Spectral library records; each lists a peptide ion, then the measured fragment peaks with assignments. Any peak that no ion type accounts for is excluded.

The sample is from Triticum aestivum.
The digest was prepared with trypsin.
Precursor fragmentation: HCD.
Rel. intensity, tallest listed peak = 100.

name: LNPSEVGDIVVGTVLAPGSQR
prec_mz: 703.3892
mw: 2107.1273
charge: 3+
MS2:
175.12 42.9 y1
200.14 10.6 a2
211.11 10.2 b2-NH3
228.13 32.0 b2
272.65 21.8 y5++
413.20 11.8 int(PSEV)
527.26 15.3 y5-NH3
544.29 100.0 y5
585.25 17.5 int(PSEVGD)
615.32 58.0 y6
728.41 90.6 y7
812.38 11.4 b8
925.46 18.4 b9
928.52 11.8 y9
967.53 11.2 y10-H2O
985.55 26.2 y10
//
Confidence in the match: high, 90%

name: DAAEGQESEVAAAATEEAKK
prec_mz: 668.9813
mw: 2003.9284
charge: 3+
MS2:
129.10 39.8 y1-H2O
130.09 8.6 y1-NH3
143.08 12.9 int(AA)
147.11 22.0 y1
159.08 69.8 a2
169.06 8.0 b2-H2O
173.09 13.7 int(AT)
186.09 20.9 int(GQ)
187.07 100.0 b2
200.14 8.9 int(AK)
201.09 21.2 int(AE)
211.11 6.9 int(EV-H2O)
217.08 6.9 int(ES)
229.12 11.4 int(EV)
258.11 43.1 b3
275.21 6.1 y2
297.12 8.8 int(EGQ-H2O)
315.13 10.4 int(EGQ)
346.25 6.6 y3
475.29 6.1 y4
604.33 7.6 y5
705.38 16.6 y6
776.42 26.7 y7
809.90 14.3 y16++
847.46 32.7 y8
918.49 36.6 y9
989.53 57.1 y10
1088.60 21.9 y11
1217.64 9.2 y12
1304.68 14.7 y13
1433.71 7.3 y14
//
Confidence in the match: very high, 99%

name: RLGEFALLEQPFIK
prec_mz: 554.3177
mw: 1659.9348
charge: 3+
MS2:
120.08 100.0 F immonium
129.10 19.8 y1-H2O
130.09 13.5 y1-NH3
143.12 8.6 int(LG-CO)
147.11 20.6 y1
171.11 3.9 int(LG)
215.14 9.4 int(LE-CO)
217.13 11.2 int(PF-CO)
233.17 6.2 int(FI-CO)
240.10 6.0 int(EQ-H2O)
243.13 7.0 int(LE)
245.13 23.1 int(PF)
249.12 14.9 int(EF-CO)
258.11 7.9 int(EQ)
259.11 5.3 int(EF-H2O)
260.20 14.0 y2
261.16 3.8 int(FI)
277.12 4.7 int(EF)
358.21 7.4 int(PFI)
456.26 24.0 b4
504.32 48.6 y4
575.33 10.0 a5
603.33 35.5 b5
615.35 16.0 y5-NH3
632.38 5.1 y5
646.37 29.7 a6
674.36 76.8 b6
743.41 7.6 y6-H2O
759.45 38.2 a7
761.42 27.7 y6
787.45 50.3 b7
872.54 6.2 a8
874.51 23.8 y7
900.53 8.0 b8
987.60 4.4 y8
//
Confidence in the match: very high, 99%